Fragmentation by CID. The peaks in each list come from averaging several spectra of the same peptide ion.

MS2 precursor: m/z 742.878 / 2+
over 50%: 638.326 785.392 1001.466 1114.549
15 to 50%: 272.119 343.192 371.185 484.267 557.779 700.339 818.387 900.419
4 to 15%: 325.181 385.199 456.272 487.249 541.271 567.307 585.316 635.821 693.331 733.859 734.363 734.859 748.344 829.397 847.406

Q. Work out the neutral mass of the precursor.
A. The expression (m/z − 1.00728) × 2 evaluates to 1483.741 Da.

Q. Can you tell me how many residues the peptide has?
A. It has 14 residues.

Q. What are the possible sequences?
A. VDGVITDFPGTAHR
Posterior probability: 99%
Also possible: none in contention

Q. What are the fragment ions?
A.
- 1001.466: b10
- 638.326: y6
- 1114.549: y10
- 785.392: y7
- 900.419: y8
- 371.185: b4
- 343.192: a4
- 272.119: b3
- 700.339: b7
- 557.779: y10 2+
- 484.267: b5
- 734.859: parent-NH3 2+ 13C
- 635.821: y12 2+
- 385.199: internal-DGVI
- 456.272: a5
- 541.271: y5
- 693.331: y13 2+
- 847.406: b8
- 585.316: b6
- 734.363: parent-NH3 2+
- 733.859: parent-H2O 2+
- 567.307: b6-H2O
- 829.397: b8-H2O

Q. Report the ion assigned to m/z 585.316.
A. Peak at m/z 585.316, assigned b6: the first 6 residues (VDGVIT), charge 1+.